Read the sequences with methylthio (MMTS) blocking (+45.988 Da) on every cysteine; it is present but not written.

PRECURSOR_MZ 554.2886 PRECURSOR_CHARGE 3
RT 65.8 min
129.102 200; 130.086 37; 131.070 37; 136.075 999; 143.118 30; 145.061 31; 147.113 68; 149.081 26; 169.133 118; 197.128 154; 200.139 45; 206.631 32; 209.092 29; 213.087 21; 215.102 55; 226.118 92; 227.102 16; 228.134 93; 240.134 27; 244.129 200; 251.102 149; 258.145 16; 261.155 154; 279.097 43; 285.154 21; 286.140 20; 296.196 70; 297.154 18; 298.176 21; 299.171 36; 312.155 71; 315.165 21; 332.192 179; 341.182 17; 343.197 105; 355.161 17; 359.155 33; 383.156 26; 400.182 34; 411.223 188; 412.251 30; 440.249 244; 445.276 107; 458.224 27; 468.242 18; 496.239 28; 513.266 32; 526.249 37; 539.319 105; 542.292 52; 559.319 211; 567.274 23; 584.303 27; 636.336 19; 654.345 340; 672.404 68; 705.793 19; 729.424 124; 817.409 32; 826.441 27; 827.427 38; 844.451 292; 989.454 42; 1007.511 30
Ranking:
  KDPVVDYN(+0.98)GLNLANK (confident)
Formula: C73H117N19O25
Monoisotopic mass: 1659.8468 Da
Mass error: -1.7 ppm
Share of listed intensity explained: 87%
Backbone bonds with an ion: 13 of 14
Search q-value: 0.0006
Marked peaks:
immonium Y: 136.075
b6: 654.345
y8: 844.451
b4: 440.249
y5: 559.319
y1-H2O: 129.102
b2: 244.129
internal DPVV: 411.223
y3: 332.192
y2: 261.155
internal PV: 197.128
internal DY-CO: 251.102
y7: 729.424
internal PV-CO: 169.133
y4: 445.276
b5: 539.319
internal LN: 228.134
b2-H2O: 226.118
internal DPV: 312.155
internal PVV: 296.196
y1: 147.113
y6: 672.404
internal VD: 215.102
y5-NH3: 542.292
internal LN-CO: 200.139
internal DY: 279.097
b9: 989.454
y8-NH3: 827.427
y1-NH3: 130.086
internal NLA: 299.171
internal N(+0.98)GLN: 400.182
b7: 817.409
y9: 1007.511
internal GLN: 285.154
internal DP: 213.087
y3-NH3: 315.165
internal N(+0.98)GL: 286.140
b6-H2O: 636.336
b3: 341.182
b2-NH3: 227.102

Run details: Origin (species): Marchantia polymorpha. Proteins were subjected to digestion with trypsin. MS2 spectra: HCD, acquired on Orbitrap Exploris 480.